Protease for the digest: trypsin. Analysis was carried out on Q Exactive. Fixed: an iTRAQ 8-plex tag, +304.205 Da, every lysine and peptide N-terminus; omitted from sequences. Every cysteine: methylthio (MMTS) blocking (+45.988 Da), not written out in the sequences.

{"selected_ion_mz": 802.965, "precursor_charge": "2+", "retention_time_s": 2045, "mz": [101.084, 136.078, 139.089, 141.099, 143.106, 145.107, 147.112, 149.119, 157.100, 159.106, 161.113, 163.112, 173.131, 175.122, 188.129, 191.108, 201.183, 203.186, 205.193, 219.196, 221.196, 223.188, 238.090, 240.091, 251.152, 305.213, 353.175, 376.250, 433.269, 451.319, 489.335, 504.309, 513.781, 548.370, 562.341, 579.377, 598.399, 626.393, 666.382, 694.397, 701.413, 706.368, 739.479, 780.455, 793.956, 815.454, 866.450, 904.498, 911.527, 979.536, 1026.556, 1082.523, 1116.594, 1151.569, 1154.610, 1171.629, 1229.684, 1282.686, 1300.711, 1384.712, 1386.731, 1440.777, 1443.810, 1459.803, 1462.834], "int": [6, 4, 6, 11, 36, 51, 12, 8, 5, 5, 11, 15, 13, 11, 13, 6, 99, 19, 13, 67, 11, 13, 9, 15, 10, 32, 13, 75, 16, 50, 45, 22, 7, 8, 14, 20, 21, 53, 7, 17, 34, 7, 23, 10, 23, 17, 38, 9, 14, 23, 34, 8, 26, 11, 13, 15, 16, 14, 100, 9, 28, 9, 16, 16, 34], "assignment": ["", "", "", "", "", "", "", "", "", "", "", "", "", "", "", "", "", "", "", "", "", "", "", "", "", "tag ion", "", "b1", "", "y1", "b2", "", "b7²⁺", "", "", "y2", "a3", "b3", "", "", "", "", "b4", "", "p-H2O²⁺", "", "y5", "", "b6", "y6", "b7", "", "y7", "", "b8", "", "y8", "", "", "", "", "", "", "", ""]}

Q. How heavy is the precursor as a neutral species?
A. Subtract 1.00728 from the m/z and multiply the result by 2: 1603.915 Da.

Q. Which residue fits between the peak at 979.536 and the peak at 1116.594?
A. The observed gap, 137.058, agrees with the residue mass of histidine (H), 137.059.

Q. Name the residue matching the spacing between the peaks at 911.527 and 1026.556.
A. Spacing 115.029 -> aspartate (D), residue mass 115.027.

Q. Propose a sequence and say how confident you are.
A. ALHIGDDQK
Confidence: almost certain, 99%

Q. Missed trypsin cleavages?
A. Missed sites: 0.

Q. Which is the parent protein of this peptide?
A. Haloacid dehalogenase-like hydrolase domain-containing protein 3 (LLUT_LOCUS19316, A0AAV1X923, Lupinus luteus), residues 216 to 224.

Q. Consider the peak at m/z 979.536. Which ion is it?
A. m/z 979.536 is assigned as y6, that is, the last 6 residues (IGDDQK), charge 1+.